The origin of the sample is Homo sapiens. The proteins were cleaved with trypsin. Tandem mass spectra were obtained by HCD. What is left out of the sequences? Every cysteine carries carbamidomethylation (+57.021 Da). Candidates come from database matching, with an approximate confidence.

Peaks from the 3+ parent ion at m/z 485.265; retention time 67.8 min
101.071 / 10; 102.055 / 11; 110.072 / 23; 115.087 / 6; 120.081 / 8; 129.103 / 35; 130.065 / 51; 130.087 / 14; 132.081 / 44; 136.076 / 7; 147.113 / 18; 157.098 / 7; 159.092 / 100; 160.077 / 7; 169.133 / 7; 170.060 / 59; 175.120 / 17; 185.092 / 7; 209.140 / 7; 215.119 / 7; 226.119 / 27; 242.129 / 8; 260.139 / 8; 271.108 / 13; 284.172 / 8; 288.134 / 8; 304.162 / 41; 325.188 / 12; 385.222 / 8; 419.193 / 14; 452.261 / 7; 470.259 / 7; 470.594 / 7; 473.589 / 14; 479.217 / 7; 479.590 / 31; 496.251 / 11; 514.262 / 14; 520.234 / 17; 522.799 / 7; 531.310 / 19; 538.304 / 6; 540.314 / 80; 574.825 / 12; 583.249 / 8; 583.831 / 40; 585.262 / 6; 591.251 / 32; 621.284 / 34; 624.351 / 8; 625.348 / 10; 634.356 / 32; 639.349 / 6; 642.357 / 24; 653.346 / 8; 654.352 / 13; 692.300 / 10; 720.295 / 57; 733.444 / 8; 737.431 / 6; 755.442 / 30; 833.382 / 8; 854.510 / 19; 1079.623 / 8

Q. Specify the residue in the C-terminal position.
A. The residue is lysine (K).

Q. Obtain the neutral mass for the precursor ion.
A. The value is 1452.773 Da, the product of (m/z − 1.00728) and 3.

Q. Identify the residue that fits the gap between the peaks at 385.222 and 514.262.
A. For a gap of 129.040, the match is glutamate (E), with residue mass 129.043.

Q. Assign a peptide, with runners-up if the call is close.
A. WTSPQVIKETHK (99%)

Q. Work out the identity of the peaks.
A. 159.09 -> imm(W) | 540.31 -> y9²⁺ | 583.83 -> y10²⁺ | 129.10 -> y1-H2O | 634.36 -> y11²⁺ | 479.59 -> precursor-NH3³⁺ | 755.44 -> y6 | 226.12 -> int PQ | 642.36 -> y5 | 110.07 -> imm(H) | 531.31 -> y9-H2O²⁺ | 854.51 -> y7 | 147.11 -> y1 | 130.09 -> y1-NH3 | 514.26 -> y4 | 574.83 -> y10-H2O²⁺ | 325.19 -> int PQV | 496.25 -> y4-H2O | 102.06 -> imm(E) | 101.07 -> imm(Q) | 625.35 -> y11-H2O²⁺ | 260.14 -> a2 | 583.25 -> b5-NH3 | 1079.62 -> y9 | 624.35 -> y5-H2O | 385.22 -> y3 | 288.13 -> b2 | 284.17 -> y2 | 157.10 -> int SP-CO | 185.09 -> int SP | 737.43 -> y6-H2O

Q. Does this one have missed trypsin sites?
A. Total missed: 1 (after K8).

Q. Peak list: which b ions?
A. b2.

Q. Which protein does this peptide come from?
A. Delta-1-pyrroline-5-carboxylate dehydrogenase, mitochondrial (ALDH4A1, P30038), residues 541 to 552.